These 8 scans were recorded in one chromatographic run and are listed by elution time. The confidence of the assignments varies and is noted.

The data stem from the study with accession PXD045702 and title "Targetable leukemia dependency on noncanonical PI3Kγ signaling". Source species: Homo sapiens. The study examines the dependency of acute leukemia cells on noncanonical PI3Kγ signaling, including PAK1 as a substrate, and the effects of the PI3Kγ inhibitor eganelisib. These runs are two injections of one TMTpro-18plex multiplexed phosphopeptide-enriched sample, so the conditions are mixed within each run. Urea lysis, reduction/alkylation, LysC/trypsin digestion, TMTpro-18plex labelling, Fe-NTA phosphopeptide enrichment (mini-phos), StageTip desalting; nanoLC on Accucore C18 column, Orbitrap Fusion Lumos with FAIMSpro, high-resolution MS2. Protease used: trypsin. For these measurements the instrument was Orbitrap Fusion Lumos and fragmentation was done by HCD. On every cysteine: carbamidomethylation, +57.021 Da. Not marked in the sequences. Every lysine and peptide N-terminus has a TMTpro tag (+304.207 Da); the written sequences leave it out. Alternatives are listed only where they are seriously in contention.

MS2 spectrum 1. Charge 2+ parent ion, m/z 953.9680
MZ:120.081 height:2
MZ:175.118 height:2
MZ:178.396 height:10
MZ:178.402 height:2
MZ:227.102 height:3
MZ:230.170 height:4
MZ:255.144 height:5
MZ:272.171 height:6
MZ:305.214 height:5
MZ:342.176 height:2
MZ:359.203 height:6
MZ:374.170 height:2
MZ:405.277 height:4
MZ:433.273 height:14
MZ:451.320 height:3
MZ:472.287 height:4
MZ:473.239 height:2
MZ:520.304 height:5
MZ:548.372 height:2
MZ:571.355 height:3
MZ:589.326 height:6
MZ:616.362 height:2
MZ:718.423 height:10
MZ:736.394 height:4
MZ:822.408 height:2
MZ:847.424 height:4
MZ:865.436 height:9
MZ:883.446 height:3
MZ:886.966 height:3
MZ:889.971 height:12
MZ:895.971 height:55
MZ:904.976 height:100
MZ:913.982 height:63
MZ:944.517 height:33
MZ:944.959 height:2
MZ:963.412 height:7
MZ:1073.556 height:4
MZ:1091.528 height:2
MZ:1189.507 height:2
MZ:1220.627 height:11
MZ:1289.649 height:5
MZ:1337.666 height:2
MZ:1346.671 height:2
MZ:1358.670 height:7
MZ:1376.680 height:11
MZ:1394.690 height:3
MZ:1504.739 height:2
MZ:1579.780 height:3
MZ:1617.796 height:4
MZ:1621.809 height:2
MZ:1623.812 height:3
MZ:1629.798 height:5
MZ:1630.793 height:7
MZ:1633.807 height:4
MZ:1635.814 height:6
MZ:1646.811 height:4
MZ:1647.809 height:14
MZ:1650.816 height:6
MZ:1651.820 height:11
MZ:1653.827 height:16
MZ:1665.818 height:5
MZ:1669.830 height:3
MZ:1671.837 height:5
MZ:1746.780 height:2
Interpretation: QSS(ph)FEPEFVISPR - near certain, 99%
Mass error: +0.8 ppm; Observed mass: 1905.921 Da; Order not shown by the fragments: P6-E7
Fragment assignments:
* 120.081 = imm F
* 175.118 = y1
* 227.102 = int(EP)
* 255.144 = y2-NH3
* 272.171 = y2
* 305.214 = cleaved tag
* 342.176 = y3-NH3
* 359.203 = y3
* 374.170 = int(FEP)
* 405.277 = a1
* 433.273 = b1
* 472.287 = y4
* 473.239 = int(PEFV)
* 520.304 = b2
* 571.355 = y5
* 589.326 = b3-H3PO4
* 718.423 = y6
* 736.394 = b4-H3PO4
* 865.436 = b5-H3PO4
* 904.976 = precursor-H3PO4 2+
* 944.517 = y8
* 944.959 = precursor-H2O 2+
* 963.412 = b5
* 1073.556 = y9
* 1091.528 = b7-H3PO4
* 1189.507 = b7
* 1220.627 = y10
* 1289.649 = y11-H3PO4
* 1337.666 = b9-H3PO4
* 1376.680 = y12-H3PO4

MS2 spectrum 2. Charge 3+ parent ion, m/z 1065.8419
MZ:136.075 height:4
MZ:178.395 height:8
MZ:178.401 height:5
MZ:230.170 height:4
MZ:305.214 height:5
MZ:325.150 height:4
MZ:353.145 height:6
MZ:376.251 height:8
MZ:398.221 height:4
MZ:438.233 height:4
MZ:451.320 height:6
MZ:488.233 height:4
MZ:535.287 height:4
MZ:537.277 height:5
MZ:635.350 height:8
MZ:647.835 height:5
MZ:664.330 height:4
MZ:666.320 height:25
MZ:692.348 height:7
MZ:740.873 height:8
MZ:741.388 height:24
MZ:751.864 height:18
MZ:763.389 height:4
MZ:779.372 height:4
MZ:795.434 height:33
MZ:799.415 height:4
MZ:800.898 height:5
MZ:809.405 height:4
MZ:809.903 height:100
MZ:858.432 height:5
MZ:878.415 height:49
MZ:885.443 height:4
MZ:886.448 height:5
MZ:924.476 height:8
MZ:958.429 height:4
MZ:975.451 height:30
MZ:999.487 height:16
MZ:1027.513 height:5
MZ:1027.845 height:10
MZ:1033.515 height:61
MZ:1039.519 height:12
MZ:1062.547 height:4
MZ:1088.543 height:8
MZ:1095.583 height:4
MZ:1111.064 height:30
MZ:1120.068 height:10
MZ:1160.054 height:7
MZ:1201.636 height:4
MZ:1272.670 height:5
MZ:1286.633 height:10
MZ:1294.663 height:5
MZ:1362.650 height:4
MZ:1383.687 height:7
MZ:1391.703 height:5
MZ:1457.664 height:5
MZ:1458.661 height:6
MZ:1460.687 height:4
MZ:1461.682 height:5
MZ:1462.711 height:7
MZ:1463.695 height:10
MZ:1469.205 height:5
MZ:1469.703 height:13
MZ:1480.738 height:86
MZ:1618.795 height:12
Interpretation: MQAYSNPGYSSFPS(ph)PTGLEPSCK selected as M+2 - long shot, 35% / MQAYSNPGYS(ph)SFPSPTGLEPSCK selected as M+2 - long shot, 5% / MQAYSNPGYSS(ph)FPSPTGLEPSCK selected as M+2 - long shot, 5% / MQAYSNPGY(ph)SSFPSPTGLEPSCK selected as M+2 - long shot, 5% / other - toss-up, 50%
The site of the modification is ambiguous.
Observed mass: 3194.504 Da (M+2 peak)
Fragment assignments under the best match:
* 136.075 = imm Y
* 305.214 = cleaved tag
* 398.221 = y4 2+
* 451.320 = y1
* 635.350 = b3
* 795.434 = y4
* 885.443 = b5
* 886.448 = b5 iso1
* 924.476 = y5
* 999.487 = b6

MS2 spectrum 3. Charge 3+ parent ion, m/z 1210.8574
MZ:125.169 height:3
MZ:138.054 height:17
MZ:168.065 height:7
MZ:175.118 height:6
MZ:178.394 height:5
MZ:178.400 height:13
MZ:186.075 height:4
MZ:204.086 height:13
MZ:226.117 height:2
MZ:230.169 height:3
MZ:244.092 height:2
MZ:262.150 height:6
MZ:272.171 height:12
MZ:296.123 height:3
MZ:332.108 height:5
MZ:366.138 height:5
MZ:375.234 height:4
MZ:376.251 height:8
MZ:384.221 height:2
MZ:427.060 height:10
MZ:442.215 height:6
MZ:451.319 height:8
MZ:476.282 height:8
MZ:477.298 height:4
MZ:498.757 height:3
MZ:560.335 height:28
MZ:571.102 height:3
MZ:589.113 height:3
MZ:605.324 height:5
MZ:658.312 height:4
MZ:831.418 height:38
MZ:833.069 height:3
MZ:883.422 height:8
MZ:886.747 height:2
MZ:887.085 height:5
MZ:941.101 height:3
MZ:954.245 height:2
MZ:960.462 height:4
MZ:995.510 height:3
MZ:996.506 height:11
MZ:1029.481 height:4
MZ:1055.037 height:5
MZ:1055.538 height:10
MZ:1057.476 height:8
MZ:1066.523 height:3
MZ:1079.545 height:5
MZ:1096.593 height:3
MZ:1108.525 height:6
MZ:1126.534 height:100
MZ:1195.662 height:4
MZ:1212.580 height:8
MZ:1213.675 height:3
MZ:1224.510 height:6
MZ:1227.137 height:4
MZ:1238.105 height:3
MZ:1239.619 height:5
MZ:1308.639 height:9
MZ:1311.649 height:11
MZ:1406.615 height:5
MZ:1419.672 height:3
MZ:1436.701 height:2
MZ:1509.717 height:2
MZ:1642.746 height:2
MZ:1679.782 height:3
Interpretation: ATT(ph)PQLTDVSEDLDQQS(ph)LPS(ph)EPEETLSR - very likely, 95%
Mass error: -3.7 ppm; Observed mass: 3629.550 Da; Order not shown by the fragments: P4-Q5, T7-D8, S10-D12, L13-L18, P19-S20, P22-E23
Fragment assignments:
* 175.118 = y1
* 226.117 = int(PQ)
* 244.092 = int(DQ)
* 262.150 = y2
* 332.108 = int(SED)
* 375.234 = y3
* 376.251 = b1
* 476.282 = y4
* 477.298 = b2
* 560.335 = b3-H3PO4
* 605.324 = y5
* 658.312 = b3
* 831.418 = y7
* 883.422 = b5
* 960.462 = y8
* 996.506 = b6
* 1029.481 = y9-H3PO4
* 1079.545 = b7-H2O
* 1126.534 = y10-H3PO4
* 1212.580 = b8
* 1213.675 = b9-H3PO4
* 1224.510 = y10
* 1239.619 = y11-H3PO4
* 1311.649 = b9
* 1406.615 = y12-H3PO4
* 1509.717 = b11-H2O
* 1642.746 = b12

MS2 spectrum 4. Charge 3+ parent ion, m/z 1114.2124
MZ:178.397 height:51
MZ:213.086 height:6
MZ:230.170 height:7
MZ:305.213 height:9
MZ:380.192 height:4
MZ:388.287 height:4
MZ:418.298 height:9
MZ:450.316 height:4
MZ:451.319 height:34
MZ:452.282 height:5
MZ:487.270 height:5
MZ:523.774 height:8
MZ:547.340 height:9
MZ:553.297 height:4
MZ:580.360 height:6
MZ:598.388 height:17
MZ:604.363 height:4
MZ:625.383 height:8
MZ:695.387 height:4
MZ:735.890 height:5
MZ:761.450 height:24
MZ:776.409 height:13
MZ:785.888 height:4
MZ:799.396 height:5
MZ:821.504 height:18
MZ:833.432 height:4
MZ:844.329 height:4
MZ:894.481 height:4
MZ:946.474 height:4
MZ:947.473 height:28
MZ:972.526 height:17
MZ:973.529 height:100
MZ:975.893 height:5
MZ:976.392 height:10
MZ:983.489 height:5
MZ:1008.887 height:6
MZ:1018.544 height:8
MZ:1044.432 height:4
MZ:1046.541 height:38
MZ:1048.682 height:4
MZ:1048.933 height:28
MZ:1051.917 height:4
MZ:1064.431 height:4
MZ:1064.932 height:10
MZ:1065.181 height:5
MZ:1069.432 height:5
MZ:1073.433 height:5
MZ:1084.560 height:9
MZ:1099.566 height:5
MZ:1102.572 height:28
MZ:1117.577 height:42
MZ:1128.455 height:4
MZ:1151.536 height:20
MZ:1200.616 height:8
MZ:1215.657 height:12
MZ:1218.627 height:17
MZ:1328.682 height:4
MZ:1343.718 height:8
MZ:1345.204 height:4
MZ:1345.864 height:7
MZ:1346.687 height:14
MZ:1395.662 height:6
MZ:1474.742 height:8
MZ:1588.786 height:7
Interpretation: IEGGN(deam)GNVAT(ph)QQNSLEQLEPDYFK - very likely, 90%
Mass error: -0.1 ppm; Observed mass: 3339.615 Da; Order not shown by the fragments: G4-N5, T10-E16, P20-D21
Fragment assignments:
* 213.086 = int(PD)
* 305.213 = cleaved tag
* 418.298 = b1
* 451.319 = y1
* 487.270 = y5 2+
* 547.340 = b2
* 598.388 = y2
* 604.363 = b3
* 761.450 = y3
* 776.409 = b5
* 833.432 = b6
* 947.473 = b7
* 973.529 = y5
* 1018.544 = a8
* 1046.541 = b8
* 1084.560 = y6-H2O
* 1099.566 = b9-H2O
* 1102.572 = y6
* 1117.577 = b9
* 1200.616 = b10-H3PO4
* 1215.657 = y7
* 1328.682 = b11-H3PO4
* 1343.718 = y8

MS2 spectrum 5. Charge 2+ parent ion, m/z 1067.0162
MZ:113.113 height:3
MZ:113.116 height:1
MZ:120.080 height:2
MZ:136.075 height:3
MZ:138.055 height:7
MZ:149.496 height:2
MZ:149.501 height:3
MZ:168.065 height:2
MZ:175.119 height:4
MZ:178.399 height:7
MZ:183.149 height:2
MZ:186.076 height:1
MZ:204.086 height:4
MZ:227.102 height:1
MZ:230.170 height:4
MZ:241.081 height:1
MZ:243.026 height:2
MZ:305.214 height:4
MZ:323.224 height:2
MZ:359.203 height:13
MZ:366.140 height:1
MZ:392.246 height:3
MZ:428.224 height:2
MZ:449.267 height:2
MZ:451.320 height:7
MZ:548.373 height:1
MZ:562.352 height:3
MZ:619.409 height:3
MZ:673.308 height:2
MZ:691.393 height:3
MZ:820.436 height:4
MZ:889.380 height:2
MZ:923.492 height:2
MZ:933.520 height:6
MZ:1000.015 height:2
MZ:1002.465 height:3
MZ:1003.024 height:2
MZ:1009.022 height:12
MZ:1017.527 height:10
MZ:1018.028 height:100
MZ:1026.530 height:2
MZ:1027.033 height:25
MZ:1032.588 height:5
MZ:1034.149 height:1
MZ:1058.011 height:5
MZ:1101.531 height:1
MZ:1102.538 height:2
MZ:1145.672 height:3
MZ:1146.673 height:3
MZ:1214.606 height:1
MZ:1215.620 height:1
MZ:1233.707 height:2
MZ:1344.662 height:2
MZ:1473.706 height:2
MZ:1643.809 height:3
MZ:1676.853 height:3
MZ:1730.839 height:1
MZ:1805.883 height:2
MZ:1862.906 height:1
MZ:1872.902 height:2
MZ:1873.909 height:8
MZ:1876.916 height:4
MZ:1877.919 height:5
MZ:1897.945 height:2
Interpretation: SGLEELVLSEMNS(ph)PSR selected as M+1 - near certain, 98%
Observed mass: 2132.018 Da (M+1 peak); Order not shown by the fragments: S9-S13, P14-S15
Fragment assignments:
* 175.119 = y1
* 305.214 = cleaved tag
* 359.203 = y3
* 392.246 = b1
* 428.224 = y4-H3PO4
* 449.267 = b2
* 562.352 = b3
* 673.308 = y6-H3PO4
* 691.393 = b4
* 820.436 = b5
* 889.380 = y8-H3PO4
* 933.520 = b6
* 1002.465 = y9-H3PO4
* 1017.527 = precursor-H3PO4 2+
* 1018.028 = precursor-H3PO4 2+ iso1
* 1032.588 = b7
* 1058.011 = precursor-NH3 2+
* 1101.531 = y10-H3PO4
* 1102.538 = y10-H3PO4 iso1
* 1145.672 = b8
* 1146.673 = b8 iso1

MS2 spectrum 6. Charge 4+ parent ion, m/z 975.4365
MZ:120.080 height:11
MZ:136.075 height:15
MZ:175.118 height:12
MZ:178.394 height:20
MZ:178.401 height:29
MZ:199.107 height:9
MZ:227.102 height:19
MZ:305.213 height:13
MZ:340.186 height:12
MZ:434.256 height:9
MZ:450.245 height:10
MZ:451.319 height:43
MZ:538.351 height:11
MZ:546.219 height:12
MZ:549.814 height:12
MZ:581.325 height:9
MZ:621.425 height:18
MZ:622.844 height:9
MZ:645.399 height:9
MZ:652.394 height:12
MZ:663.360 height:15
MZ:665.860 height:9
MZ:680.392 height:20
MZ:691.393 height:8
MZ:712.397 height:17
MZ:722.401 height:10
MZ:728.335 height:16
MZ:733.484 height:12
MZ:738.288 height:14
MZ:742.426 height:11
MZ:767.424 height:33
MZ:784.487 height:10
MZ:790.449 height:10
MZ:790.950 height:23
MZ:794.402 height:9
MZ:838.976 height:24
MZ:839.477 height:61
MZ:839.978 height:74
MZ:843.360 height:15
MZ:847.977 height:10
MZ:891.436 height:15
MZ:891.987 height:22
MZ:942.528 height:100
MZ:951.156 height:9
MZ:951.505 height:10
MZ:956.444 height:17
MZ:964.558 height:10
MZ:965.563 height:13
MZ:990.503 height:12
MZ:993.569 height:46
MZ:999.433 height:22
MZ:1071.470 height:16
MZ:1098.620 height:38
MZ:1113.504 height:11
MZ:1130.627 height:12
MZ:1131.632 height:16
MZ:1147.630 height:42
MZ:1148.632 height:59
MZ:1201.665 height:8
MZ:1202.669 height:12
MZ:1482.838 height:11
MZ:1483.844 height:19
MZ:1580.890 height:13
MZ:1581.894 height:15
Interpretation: SAAEMYGS(ph)VTEHPS(ph)PSPLLSSSFDLDYDFQR selected as M+1 - long shot, 15% / SAAEMYGS(ph)VTEHPSPS(ph)PLLSSSFDLDYDFQR selected as M+1 - long shot, 15% / SAAEMYGSVTEHPS(ph)PS(ph)PLLSSSFDLDYDFQR selected as M+1 - long shot, 10% / other - toss-up, 60%
The site of the modification is ambiguous.
Observed mass: 3897.717 Da (M+1 peak)
Fragment assignments under the best match:
* 120.080 = imm F
* 136.075 = imm Y
* 175.118 = y1
* 305.213 = cleaved tag
* 450.245 = y3
* 663.360 = b4
* 728.335 = y5
* 794.402 = b5
* 843.360 = y6
* 956.444 = y7
* 999.433 = b16-H3PO4 2+
* 1071.470 = y8

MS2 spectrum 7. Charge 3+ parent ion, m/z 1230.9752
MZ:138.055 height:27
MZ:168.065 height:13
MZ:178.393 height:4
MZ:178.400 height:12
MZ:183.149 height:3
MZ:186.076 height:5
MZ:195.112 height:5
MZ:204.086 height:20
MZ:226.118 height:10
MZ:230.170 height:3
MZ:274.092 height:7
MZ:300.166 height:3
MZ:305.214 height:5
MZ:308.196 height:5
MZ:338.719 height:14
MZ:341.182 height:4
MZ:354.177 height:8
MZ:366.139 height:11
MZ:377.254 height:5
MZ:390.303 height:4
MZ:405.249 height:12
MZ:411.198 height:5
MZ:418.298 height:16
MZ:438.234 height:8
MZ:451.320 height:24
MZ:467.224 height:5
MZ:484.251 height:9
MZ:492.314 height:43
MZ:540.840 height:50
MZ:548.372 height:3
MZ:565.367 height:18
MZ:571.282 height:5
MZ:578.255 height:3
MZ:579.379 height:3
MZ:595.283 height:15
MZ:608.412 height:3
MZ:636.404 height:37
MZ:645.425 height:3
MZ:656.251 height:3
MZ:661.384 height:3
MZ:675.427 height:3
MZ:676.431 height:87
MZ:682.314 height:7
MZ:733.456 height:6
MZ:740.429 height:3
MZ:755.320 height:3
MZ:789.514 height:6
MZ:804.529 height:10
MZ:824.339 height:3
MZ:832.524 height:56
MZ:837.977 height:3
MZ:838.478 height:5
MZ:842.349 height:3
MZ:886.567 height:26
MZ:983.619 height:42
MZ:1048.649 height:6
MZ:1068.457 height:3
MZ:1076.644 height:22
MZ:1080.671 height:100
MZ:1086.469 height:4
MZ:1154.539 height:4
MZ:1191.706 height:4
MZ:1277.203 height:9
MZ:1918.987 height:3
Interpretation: LFAPVPFPSGSTEDVS(ph)PSGPQQPPPLPQK selected as M+1 - toss-up, 55% / LFAPVPFPS(ph)GSTEDVSPSGPQQPPPLPQK selected as M+1 - long shot, 20% / LFAPVPFPSGS(ph)TEDVSPSGPQQPPPLPQK selected as M+1 - long shot, 15% / LFAPVPFPSGST(ph)EDVSPSGPQQPPPLPQK selected as M+1 - long shot, 5%
The site of the modification is ambiguous.
Observed mass: 3689.904 Da (M+1 peak)
Fragment assignments under the best match:
* 195.112 = int(PP)
* 226.118 = int(PQ)
* 305.214 = cleaved tag
* 308.196 = int(PPL)
* 338.719 = y3 2+
* 354.177 = int(PQQ)
* 390.303 = a1
* 405.249 = int(PPPL)
* 411.198 = int(GPQQ)
* 418.298 = b1
* 451.320 = y1
* 467.224 = int(PSGPQ)
* 492.314 = y6 2+
* 540.840 = y7 2+
* 565.367 = b2
* 579.379 = y2
* 595.283 = int(PSGPQQ)
* 608.412 = a3
* 636.404 = b3
* 676.431 = y3
* 733.456 = b4
* 789.514 = y4
* 804.529 = a5
* 832.524 = b5
* 837.977 = y13 2+
* 838.478 = y13 2+ iso1
* 886.567 = y5
* 983.619 = y6
* 1048.649 = a7
* 1076.644 = b7
* 1080.671 = y7
* 1191.706 = y8-NH3

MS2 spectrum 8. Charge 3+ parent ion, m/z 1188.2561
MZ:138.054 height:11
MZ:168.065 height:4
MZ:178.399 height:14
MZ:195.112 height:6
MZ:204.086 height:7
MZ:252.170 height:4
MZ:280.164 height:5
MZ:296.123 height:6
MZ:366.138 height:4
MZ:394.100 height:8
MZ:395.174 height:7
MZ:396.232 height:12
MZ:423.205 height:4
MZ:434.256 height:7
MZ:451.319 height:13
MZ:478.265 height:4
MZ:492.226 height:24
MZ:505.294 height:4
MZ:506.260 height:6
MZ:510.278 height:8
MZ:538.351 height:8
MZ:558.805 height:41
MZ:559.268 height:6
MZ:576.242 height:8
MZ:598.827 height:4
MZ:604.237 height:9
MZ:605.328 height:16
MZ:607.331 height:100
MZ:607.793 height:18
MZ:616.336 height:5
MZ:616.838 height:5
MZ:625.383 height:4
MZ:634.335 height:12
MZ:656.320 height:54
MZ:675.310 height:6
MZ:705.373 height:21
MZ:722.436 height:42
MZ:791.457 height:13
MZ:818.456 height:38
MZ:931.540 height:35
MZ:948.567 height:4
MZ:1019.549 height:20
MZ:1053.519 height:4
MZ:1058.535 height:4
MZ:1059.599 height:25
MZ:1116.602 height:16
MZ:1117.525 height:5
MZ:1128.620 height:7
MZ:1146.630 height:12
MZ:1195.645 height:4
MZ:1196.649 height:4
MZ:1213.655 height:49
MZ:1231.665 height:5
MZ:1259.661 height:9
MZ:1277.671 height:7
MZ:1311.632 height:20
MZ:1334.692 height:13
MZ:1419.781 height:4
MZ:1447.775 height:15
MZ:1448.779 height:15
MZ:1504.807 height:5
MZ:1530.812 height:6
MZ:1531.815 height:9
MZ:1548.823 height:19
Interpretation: EAEALLQSMGLTPES(ph)PIVPPPMS(ph)PSSK selected as M+1 - near certain, 98%
Observed mass: 3561.746 Da (M+1 peak); Order not shown by the fragments: P13-V18, P21-S23
Fragment assignments:
* 195.112 = int(PP)
* 394.100 = int(PES(ph))
* 396.232 = y5-H3PO4 2+
* 423.205 = int(PPPM)
* 434.256 = b1
* 451.319 = y1
* 505.294 = b2
* 510.278 = y7-H3PO4 2+
* 538.351 = y2
* 558.805 = y8-H3PO4 2+
* 559.268 = y7 2+
* 604.237 = int(PES(ph)PI)
* 607.331 = y9-H3PO4 2+
* 607.793 = y8 2+
* 625.383 = y3
* 634.335 = b3
* 656.320 = y9 2+
* 705.373 = b4
* 722.436 = y4
* 791.457 = y5-H3PO4
* 818.456 = b5
* 931.540 = b6
* 1019.549 = y7-H3PO4
* 1059.599 = b7
* 1116.602 = y8-H3PO4
* 1117.525 = y7
* 1128.620 = b8-H2O
* 1146.630 = b8
* 1213.655 = y9-H3PO4
* 1259.661 = b9-H2O
* 1277.671 = b9
* 1311.632 = y9
* 1334.692 = b10
* 1419.781 = a11
* 1447.775 = b11
* 1448.779 = b11 iso1
* 1530.812 = b12-H2O
* 1531.815 = b12-H2O iso1
* 1548.823 = b12